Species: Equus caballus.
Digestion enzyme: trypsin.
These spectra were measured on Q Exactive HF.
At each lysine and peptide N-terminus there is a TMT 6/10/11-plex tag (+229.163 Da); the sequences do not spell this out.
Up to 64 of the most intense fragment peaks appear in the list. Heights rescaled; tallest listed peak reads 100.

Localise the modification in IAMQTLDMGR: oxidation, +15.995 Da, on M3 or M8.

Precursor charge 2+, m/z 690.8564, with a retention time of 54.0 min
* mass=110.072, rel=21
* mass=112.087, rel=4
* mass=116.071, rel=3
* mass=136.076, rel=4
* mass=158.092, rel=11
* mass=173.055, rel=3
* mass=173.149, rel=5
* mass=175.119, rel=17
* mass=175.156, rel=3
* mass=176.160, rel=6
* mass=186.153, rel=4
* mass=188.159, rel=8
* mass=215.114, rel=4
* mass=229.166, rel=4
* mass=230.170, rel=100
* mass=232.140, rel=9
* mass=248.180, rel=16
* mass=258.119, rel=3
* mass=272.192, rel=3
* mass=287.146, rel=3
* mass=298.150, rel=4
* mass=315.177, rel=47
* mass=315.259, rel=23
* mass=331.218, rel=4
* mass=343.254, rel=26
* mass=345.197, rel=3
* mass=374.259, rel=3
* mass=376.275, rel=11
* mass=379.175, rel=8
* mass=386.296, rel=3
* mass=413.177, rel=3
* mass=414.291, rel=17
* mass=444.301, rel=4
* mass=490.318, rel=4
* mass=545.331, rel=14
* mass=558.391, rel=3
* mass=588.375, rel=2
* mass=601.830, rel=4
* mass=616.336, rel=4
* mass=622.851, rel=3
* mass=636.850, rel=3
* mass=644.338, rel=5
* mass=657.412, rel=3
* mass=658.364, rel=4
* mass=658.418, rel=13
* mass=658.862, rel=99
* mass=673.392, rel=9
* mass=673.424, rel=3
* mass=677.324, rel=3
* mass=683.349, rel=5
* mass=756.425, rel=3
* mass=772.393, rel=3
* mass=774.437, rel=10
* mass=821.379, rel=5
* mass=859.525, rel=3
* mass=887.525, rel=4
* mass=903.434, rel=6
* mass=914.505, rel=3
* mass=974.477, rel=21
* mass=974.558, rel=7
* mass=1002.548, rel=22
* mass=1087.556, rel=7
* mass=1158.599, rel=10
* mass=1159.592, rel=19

The modified site is M8, giving IAMQTLDM[Oxidation]GR. The modification must be on M8, not on M3, to fit b3 at 545.331, b5 at 774.437 and b7 at 1002.548.

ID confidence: almost certain, 99%
Matched peaks: {"112.09": "Imm-R-17", "158.09": "y1-17", "175.12": "y1", "215.11": "y2-17", "230.17": "whole tag", "232.14": "y2", "315.18": "y3-64", "315.26": "a1", "343.25": "b1", "379.18": "y3", "386.30": "a2", "414.29": "b2", "545.33": "b3", "644.34": "y6-64", "658.86": "precursor-64^2+", "673.39": "b4", "756.43": "b5-18", "772.39": "y7-64", "774.44": "b5", "859.53": "a6", "887.53": "b6", "903.43": "y8-64", "974.48": "y9-64", "974.56": "a7", "1002.55": "b7"}